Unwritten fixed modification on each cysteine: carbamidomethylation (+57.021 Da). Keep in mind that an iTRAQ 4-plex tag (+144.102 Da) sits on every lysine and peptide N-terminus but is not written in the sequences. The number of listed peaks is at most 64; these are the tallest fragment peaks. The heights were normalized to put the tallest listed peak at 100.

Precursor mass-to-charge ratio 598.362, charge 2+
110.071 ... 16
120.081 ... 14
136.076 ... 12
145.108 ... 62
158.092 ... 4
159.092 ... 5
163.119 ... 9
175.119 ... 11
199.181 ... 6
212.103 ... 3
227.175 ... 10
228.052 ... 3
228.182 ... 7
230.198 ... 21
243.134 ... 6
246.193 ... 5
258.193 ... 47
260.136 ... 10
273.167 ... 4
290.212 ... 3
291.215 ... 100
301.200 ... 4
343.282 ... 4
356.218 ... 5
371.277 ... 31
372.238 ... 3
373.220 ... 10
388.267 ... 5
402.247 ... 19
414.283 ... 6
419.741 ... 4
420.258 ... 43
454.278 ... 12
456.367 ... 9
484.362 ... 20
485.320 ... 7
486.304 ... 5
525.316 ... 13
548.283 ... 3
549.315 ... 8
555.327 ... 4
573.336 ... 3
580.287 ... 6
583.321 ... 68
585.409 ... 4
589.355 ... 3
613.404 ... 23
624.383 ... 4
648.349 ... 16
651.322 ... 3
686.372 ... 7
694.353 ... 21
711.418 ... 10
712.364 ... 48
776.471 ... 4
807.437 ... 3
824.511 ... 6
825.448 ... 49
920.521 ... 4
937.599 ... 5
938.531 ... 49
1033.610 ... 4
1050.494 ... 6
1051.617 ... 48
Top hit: LLLEYEK - secure, 99%
Chemical formula: C51[13C]6H94N10[15N]2O15 | Explained intensity: 69% | Cleavages seen: 6 of 6 | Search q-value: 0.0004 | From protein: Cilia- and flagella-associated protein 57 (Cfap57, Q9D180) | Position in protein: 787-793 | Observed mass: 1194.709 Da | Order taken from the database: none
Peak assignments: imm Y 136.076 | tag ion 145.108 | internal LL-CO 199.181 | internal LL 227.175 | a1 230.198 | internal LE 243.134 | b1 258.193 | y1 291.215 | a2 343.282 | internal LLE 356.218 | b2 371.277 | y2-H2O 402.247 | y2 420.258 | a3 456.367 | b3 484.362 | y3 583.321 | a4 585.409 | p-H2O 2+ 589.355 | b4 613.404 | y4-H2O 694.353 | y4 712.364 | b5 776.471 | y5-H2O 807.437 | y5 825.448 | y6-H2O 920.521 | y6 938.531

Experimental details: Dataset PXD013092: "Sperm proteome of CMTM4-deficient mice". The specimen is from Mus musculus. Sample conditions: material: sperm; itraq mix: Cmtm4 knockout and wild type. Cleaved with trypsin. The instrument used was Q Exactive.